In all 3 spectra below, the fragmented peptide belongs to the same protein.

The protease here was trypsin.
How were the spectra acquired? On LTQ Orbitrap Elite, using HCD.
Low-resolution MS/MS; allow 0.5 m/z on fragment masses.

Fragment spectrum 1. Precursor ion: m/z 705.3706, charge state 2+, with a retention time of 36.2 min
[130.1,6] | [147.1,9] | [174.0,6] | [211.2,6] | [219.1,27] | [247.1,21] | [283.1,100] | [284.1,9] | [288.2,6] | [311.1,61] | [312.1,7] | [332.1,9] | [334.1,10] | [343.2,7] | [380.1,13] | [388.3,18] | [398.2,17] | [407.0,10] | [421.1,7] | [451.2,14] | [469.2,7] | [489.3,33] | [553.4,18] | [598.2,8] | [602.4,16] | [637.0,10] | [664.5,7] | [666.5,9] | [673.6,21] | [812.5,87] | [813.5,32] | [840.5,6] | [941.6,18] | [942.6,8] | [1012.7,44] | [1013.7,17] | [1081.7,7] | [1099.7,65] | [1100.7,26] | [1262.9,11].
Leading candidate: M(ox)YSAEPLITGAIK [99%]
Fragment matches: {"y1-NH3": 130.1, "y1": 147.1, "a2": 283.1, "b2": 311.1, "b3-H2O": 380.1, "y4": 388.3, "b3": 398.2, "y8++": 407.0, "b4-H2O": 451.2, "b4": 469.2, "y5": 489.3, "b5": 598.2, "y6": 602.4, "y8": 812.5, "y8 isotope": 813.5, "y9": 941.6, "y9 isotope": 942.6, "y10": 1012.7, "y10 isotope": 1013.7, "y11-H2O": 1081.7, "y11": 1099.7, "y11 isotope": 1100.7, "y12": 1262.9}

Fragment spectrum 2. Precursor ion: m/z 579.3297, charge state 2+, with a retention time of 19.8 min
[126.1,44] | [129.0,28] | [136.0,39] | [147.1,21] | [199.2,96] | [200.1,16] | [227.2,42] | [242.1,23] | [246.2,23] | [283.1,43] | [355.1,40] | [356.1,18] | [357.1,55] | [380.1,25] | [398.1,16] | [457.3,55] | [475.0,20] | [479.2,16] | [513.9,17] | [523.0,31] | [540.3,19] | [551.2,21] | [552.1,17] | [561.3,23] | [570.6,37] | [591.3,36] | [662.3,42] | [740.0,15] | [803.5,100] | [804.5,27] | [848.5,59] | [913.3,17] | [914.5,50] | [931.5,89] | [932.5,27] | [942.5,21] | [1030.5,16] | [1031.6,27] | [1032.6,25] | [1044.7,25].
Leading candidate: ILQSNNLEVK [99%]
Fragment matches: {"y1-H2O": 129.0, "y1": 147.1, "a2": 199.2, "b2": 227.2, "y2": 246.2, "y9-H2O++": 513.9, "y9++": 523.0, "p-H2O++": 570.6, "y7": 803.5, "y7 isotope": 804.5, "y8": 931.5, "y8 isotope": 932.5, "y9": 1044.7}

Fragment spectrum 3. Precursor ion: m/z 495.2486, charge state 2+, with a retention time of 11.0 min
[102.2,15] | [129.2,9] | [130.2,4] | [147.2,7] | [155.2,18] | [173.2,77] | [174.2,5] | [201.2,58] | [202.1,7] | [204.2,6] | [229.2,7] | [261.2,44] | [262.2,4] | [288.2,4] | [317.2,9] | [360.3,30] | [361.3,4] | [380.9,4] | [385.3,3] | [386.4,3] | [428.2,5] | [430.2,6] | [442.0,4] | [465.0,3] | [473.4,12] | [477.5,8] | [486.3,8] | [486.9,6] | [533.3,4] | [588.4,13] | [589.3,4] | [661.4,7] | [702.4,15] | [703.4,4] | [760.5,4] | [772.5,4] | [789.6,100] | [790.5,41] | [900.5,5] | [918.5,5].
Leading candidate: AESNDIVGGK [99%]
Fragment matches: {"y1-H2O": 129.2, "y1": 147.2, "a2": 173.2, "b2": 201.2, "y2": 204.2, "y3": 261.2, "b3": 288.2, "y4": 360.3, "y4 isotope": 361.3, "b4-NH3": 385.3, "y5": 473.4, "p-H2O++": 486.3, "y6": 588.4, "y6 isotope": 589.3, "y7": 702.4, "y7 isotope": 703.4, "y8-NH3": 772.5, "y8": 789.6, "y8 isotope": 790.5, "y9-H2O": 900.5, "y9": 918.5}

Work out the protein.
Uncharacterized protein (Ccel_0297, B8I5A4, Ruminiclostridium cellulolyticum).

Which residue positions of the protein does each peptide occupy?
MYSAEPLITGAIK (160-172), ILQSNNLEVK (203-212), AESNDIVGGK (354-363).

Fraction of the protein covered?
Coverage by residue: 33 of 475 (7%).